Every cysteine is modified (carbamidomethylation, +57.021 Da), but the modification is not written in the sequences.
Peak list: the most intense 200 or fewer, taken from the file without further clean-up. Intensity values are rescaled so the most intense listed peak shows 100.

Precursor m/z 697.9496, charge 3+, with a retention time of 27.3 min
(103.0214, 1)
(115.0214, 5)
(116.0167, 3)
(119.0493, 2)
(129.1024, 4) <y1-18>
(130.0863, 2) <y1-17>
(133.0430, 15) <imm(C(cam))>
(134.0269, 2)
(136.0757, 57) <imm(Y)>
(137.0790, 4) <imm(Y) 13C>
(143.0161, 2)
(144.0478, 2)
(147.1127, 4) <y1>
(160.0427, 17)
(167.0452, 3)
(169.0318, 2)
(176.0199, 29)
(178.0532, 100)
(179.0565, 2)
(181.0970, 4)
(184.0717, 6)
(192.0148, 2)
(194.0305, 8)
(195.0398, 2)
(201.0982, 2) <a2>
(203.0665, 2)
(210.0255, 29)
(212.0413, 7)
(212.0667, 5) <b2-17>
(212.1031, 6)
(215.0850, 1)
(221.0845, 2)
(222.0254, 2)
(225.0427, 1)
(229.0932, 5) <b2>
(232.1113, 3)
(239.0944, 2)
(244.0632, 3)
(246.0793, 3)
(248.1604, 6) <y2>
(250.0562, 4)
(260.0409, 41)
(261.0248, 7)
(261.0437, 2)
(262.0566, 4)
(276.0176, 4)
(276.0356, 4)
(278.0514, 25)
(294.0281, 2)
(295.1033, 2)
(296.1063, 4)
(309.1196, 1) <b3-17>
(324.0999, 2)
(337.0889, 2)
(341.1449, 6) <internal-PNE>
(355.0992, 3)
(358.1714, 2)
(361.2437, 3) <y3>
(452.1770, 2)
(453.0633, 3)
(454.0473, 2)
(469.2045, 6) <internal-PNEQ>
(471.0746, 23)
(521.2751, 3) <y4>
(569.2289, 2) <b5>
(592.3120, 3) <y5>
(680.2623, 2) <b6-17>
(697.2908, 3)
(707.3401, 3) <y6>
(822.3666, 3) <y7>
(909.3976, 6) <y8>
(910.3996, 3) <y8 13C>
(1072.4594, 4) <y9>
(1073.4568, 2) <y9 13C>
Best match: NNPNEQYCYSDDACLTK
Estimated confidence: very strong, 99%
PTMs: only the fixed ones; Chemical formula: C85H126N24O34S2; Calculated monoisotopic mass: 2090.8310 Da; Precursor error: -1.9 ppm; Explained intensity: 28%; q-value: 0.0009

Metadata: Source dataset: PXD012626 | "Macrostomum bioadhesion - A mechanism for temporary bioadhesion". The sample was obtained from Macrostomum lignano. Recorded for this sample: strain: DV1; material: adhesive footprints. Enzymatic digestion was performed using trypsin. MS/MS on Q Exactive, fragmentation by HCD.